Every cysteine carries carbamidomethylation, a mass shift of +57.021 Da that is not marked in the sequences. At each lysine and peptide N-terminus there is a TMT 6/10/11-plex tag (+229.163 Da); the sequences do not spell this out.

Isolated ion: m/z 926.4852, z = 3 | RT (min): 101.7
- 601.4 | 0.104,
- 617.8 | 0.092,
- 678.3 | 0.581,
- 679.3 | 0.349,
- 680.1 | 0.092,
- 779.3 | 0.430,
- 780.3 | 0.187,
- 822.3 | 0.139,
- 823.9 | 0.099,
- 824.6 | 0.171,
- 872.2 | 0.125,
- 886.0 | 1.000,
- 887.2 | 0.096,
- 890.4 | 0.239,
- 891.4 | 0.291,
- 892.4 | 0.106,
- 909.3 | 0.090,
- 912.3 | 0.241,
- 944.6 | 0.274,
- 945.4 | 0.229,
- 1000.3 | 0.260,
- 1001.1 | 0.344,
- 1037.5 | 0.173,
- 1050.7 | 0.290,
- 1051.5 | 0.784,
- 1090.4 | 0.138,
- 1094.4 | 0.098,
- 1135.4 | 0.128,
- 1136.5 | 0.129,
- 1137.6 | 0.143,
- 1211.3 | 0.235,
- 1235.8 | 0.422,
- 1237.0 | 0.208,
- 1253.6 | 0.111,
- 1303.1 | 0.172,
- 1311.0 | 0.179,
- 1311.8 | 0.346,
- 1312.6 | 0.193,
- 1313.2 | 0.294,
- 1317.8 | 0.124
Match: EFGTDWAVYMTKPDGTFVVR, probability 90%
Molecular formula: C123[13C]8H195N27[15N]2O35S | Theoretical neutral mass: 2776.4300 Da | Explained intensity: 27% | Bonds covered: 5 of 19 | Protein match: Cytidine deaminase (Cda, P56389) | Position in protein: 108-127 | Taxon: Mus musculus
Ion assignments: 678.3 -> y(6); 890.4 -> y(8) +PD; 822.3 -> y(12) 2+; 1000.3 -> y(15) 2+ +WAV; 1136.5 -> y(18) 2+ +GTD; 779.3 -> b(5); 1135.4 -> b(8) +WAV; 944.6 -> b(12) 2+; 1050.7 -> b(14) 2+ +PD; 780.3 -> b(5) isotope

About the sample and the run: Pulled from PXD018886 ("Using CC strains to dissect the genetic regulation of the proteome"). This one is from Mus musculus. Sample conditions: material: liver; strain: Collaborative Cross inbred strains (mixed); mixed: 10 Collaborative Cross mice of both sexes plus pooled reference channel. Enzyme: trypsin. Tandem mass spectra were obtained on Orbitrap Fusion Lumos by means of CID fragmentation. Fragments were measured at unit resolution, so match them within 0.5 m/z.